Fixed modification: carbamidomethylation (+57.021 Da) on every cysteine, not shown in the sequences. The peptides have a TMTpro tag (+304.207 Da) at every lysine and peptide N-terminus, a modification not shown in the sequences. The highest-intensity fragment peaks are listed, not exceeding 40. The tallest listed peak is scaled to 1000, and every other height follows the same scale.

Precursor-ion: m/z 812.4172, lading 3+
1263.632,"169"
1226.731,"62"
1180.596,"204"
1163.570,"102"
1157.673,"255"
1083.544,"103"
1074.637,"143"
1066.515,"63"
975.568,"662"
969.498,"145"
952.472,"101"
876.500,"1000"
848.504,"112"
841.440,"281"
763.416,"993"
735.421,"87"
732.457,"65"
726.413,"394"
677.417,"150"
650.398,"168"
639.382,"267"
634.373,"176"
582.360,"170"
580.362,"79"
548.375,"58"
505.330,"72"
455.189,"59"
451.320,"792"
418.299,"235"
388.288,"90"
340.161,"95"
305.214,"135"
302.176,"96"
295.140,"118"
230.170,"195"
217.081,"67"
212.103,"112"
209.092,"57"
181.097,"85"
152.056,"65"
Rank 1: LSEEIVVT(ph)PNQDSGMK
P(correct): 99%
Mods: phosphorylation on T8
Calculated monoisotopic mass: 2434.2312 Da
Matched intensity: 84%
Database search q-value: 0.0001
Protein match: Zinc finger CCCH domain-containing protein 14 (Zc3h14, Q8BJ05)
Location: 474-489
Protein's organism: Mus musculus
What each peak is:
ion	m/z
internal PN	212.103
internal SE	217.081
cleaved tag	305.214
internal PNQ	340.161
b1	418.299
y1	451.320
internal PNQD	455.189
b2	505.330
y2	582.360
b3	634.373
y3	639.382
y4	726.413
a4	735.421
b4	763.416
y5	841.440
a5	848.504
b5	876.500
y6-NH3	952.472
y6	969.498
b6	975.568
y7-NH3	1066.515
b7	1074.637
y7	1083.544
b8-H3PO4	1157.673
y8-NH3	1163.570
y8	1180.596
y9-H3PO4	1263.632

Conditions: The sample comes from Mus musculus. The sample: material: chondrocytes; extract: phosphopeptide enriched (Fe-NTA); fraction: 05. Enzyme: trypsin. Run on Orbitrap Fusion Lumos.